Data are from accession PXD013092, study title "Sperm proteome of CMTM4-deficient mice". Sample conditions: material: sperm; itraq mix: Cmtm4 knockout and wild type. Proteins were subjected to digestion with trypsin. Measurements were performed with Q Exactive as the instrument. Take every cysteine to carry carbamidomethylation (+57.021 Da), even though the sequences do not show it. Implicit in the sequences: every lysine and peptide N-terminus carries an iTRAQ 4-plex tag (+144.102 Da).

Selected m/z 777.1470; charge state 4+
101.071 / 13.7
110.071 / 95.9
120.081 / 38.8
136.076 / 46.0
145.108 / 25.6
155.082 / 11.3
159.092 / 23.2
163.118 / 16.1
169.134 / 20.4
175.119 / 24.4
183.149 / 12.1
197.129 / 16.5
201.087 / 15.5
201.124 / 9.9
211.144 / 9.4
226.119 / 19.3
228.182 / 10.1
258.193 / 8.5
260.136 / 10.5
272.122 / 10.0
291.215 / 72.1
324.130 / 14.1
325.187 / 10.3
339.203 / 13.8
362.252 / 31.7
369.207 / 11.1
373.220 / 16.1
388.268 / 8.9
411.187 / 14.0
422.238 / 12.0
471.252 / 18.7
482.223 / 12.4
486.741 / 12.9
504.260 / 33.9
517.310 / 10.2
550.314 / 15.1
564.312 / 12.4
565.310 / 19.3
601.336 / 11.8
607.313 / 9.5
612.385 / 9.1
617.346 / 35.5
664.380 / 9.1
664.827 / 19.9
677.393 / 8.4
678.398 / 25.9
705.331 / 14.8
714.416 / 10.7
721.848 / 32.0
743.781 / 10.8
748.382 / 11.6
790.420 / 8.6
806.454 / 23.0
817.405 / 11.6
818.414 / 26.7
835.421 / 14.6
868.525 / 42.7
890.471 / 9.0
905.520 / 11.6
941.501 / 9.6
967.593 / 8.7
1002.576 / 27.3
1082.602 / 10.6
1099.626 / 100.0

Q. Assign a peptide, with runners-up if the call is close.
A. DLMLMSHLQDNIQHADPPVQILYNR (0.99)

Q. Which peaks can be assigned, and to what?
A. 101.071 is immonium Q, 110.071 is immonium H, 136.076 is immonium Y, 145.108 is intact tag, 169.134 is int(PV-CO), 175.119 is y1, 197.129 is int(PV), 260.136 is b1, 324.130 is int(HAD), 325.187 is int(PVQ), 373.220 is b2, 422.238 is int(PPVQ), 486.741 is b7 2+, 504.260 is b3, 550.314 is y9 2+, 565.310 is y4, 607.313 is b9 2+, 617.346 is b4, 664.827 is b10 2+, 678.398 is y5, 714.416 is int(PVQILY), 721.848 is b11 2+, 748.382 is b5, 806.454 is y6, 817.405 is b6-H2O, 835.421 is b6, 905.520 is y7, 1002.576 is y8, 1082.602 is y9-NH3, 1099.626 is y9

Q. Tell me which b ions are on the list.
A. b1, b2, b3, b4, b5, b6, b7, b9, b10 and b11.

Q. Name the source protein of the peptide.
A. Eukaryotic translation initiation factor 3 subunit C (Eif3c, Q8R1B4), residues 585 to 609.

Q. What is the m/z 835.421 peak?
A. At m/z 835.421 the ion is b6, which denotes the first 6 residues (DLMLMS), charge 1+.